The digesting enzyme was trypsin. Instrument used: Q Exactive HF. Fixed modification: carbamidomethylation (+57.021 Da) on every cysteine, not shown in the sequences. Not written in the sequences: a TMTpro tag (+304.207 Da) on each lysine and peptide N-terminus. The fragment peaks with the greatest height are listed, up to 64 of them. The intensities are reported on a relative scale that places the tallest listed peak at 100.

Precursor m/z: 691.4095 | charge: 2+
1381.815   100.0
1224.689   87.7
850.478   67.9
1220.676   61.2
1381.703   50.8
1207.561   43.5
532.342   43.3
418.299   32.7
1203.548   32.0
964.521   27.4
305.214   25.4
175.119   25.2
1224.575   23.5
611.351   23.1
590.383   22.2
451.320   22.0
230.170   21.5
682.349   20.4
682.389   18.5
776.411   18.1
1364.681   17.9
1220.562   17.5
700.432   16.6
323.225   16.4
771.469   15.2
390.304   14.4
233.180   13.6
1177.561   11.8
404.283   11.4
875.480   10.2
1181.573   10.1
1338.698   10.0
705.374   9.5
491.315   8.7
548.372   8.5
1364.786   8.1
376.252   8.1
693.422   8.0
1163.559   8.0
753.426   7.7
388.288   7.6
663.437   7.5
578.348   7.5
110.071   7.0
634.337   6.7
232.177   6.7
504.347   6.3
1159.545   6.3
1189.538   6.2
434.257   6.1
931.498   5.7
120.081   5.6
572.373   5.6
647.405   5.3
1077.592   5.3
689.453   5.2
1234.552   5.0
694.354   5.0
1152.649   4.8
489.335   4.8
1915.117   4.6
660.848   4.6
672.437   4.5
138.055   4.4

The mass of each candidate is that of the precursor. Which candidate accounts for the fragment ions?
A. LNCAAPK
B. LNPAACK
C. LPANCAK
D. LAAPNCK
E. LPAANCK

(B)
A count of matched b and y ions gives 7 for A, 11 for B, 6 for C, 7 for D and 6 for E.

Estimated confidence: 99%
Explained peaks:
305.21  tag ion
390.30  a1
418.30  b1
451.32  y1
504.35  a2
532.34  b2
611.35  y2
672.44  a4
682.39  y3
700.43  b4
753.43  y4
771.47  b5
850.48  y5
931.50  b6
964.52  y6
1381.82  prec